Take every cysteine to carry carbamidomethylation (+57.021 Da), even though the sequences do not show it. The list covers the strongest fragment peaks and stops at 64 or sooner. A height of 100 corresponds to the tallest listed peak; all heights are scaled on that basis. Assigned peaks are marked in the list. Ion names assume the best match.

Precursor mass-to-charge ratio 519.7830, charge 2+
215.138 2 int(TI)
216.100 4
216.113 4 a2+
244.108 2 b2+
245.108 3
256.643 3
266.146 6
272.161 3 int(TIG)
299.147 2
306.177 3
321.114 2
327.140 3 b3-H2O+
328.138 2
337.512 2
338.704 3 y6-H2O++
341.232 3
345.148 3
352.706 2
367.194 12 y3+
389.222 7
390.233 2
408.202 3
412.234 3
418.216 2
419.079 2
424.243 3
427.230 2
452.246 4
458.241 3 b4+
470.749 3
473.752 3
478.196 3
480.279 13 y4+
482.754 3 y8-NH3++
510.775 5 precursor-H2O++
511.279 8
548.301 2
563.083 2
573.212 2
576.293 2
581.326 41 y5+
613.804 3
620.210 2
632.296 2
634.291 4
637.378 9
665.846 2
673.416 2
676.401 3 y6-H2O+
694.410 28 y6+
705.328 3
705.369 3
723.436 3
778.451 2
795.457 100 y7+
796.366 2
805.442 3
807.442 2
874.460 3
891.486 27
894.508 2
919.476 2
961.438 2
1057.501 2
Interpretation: GWTITIGYK [firm]
Modified residues: none | Elemental formula: C50H75N11O13 | Calculated mass: 1037.5546 Da | Backbone bonds with an ion: 5 of 8 | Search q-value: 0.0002 | Protein: Minor tail protein (25, Q9B096) | Taxon: Mycobacterium phage

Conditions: Organism of origin: Mycobacterium phage Bxb1. Sample details: material: purified phage particles; extract: SDS lysate, S-trap tryptic digest. Protein cleavage by trypsin. Recorded on timsTOF Pro 2.